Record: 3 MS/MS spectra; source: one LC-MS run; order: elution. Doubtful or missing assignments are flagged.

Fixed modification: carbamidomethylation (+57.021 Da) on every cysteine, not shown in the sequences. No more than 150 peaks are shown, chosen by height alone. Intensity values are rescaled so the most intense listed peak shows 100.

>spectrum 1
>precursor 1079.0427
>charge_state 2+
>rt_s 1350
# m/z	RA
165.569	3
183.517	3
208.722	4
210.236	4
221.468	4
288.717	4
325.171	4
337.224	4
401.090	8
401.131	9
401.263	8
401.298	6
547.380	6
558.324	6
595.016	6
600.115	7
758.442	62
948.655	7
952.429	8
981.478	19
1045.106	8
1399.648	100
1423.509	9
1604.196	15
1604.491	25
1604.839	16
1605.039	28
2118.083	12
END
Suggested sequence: no reliable match

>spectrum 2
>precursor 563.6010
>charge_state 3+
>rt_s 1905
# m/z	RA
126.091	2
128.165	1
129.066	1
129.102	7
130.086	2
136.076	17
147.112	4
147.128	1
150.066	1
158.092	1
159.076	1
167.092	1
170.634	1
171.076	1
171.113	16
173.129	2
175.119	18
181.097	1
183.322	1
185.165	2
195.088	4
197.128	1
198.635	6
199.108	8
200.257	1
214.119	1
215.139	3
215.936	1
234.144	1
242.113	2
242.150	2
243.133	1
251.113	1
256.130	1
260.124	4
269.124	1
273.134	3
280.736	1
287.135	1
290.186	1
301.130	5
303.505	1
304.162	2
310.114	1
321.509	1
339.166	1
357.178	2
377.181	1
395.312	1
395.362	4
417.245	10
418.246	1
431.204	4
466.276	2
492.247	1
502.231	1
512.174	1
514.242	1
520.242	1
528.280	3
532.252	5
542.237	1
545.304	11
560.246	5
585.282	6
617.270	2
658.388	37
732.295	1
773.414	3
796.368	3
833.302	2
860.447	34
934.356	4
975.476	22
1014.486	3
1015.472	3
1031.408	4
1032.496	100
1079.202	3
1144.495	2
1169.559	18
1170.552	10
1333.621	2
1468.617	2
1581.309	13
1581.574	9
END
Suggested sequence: none found

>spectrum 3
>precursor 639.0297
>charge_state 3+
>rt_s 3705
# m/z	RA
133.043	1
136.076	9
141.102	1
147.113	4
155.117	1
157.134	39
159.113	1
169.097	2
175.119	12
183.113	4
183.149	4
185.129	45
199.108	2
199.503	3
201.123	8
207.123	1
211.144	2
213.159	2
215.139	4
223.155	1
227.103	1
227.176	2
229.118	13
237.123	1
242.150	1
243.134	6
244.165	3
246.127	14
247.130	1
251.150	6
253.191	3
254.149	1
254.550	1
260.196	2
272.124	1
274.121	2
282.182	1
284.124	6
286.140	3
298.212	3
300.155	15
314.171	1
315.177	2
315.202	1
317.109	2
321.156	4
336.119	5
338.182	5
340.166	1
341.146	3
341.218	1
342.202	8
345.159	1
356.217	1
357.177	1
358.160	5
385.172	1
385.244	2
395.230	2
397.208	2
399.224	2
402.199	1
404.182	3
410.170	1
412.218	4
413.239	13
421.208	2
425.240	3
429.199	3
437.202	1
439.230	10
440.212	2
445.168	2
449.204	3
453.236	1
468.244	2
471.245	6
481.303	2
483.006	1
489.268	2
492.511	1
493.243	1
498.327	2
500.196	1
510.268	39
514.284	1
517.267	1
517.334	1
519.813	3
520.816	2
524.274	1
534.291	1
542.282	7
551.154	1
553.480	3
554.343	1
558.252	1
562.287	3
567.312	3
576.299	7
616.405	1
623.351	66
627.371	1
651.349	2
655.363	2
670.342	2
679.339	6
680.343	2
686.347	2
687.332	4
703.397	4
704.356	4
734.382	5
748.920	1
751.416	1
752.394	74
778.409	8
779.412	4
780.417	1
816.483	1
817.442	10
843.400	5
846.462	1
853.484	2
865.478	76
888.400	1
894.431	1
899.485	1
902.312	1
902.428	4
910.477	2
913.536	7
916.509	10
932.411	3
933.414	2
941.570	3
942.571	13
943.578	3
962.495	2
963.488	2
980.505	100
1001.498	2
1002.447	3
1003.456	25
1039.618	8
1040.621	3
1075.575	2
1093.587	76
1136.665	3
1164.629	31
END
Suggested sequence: TLPTLEAVQNLASFVRR
Estimated confidence: very weak
Fragment assignments: 175.119 is y1, 215.139 is b2, 385.244 is a4, 395.230 is b4-H2O, 413.239 is b4, 627.371 is a6, 655.363 is b6
Probable second peptide in the scan: LHLEDAVPPPEVVISGLK, charge 3, m/z 638.36; its peaks: 147.113 is y1, 251.150 is b2, 260.196 is y2, 517.334 is y5, 616.405 is y6, 679.339 is b6, 778.409 is b7, 941.570 is y9

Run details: The material is from Schistosoma mansoni. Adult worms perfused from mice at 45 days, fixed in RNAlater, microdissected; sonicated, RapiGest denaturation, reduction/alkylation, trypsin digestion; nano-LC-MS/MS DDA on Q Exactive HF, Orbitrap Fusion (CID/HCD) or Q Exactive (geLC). Conditions of this sample: material: esophageal fragment; time: adult, 45 days after mouse infection. Digestion protease: trypsin.